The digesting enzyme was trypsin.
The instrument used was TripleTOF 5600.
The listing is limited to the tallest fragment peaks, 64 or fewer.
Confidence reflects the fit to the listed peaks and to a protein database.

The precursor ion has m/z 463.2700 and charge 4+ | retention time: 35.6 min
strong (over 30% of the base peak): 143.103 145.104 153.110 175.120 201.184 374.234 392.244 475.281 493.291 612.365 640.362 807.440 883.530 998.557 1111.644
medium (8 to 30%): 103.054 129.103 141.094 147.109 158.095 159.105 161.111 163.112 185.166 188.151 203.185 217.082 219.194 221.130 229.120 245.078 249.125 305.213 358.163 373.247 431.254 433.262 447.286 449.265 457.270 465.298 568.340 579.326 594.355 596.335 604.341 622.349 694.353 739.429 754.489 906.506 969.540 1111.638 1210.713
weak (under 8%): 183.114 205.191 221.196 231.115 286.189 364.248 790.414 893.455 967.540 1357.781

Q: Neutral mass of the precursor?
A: Mass (neutral) 1849.051 Da, computed as (m/z − 1.00728) × 4.

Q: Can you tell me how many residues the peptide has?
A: Its length is 10 residues.

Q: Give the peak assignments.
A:
158.095,y1-NH3
175.120,y1
305.213,tag ion
358.163,LDE internal
364.248,a1
392.244,b1
433.262,y4-H2O²⁺
465.298,a2
475.281,b2-H2O
493.291,b2
612.365,a3
622.349,b3-H2O
640.362,b3
739.429,b4
754.489,y3
883.530,y4
967.540,b6
998.557,y5
1111.638,y6
1210.713,y7
1357.781,y8

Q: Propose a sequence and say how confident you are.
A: {"[iTRAQ8plex]-STFVLDEFK[iTRAQ8plex]R": "confident, 99%"}

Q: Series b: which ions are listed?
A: b1, b2, b3, b4 and b6.

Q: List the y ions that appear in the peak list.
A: y1, y3, y4, y5, y6, y7 and y8.

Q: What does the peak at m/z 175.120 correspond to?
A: m/z 175.120, ion y1, the last residue (R), charge 1+.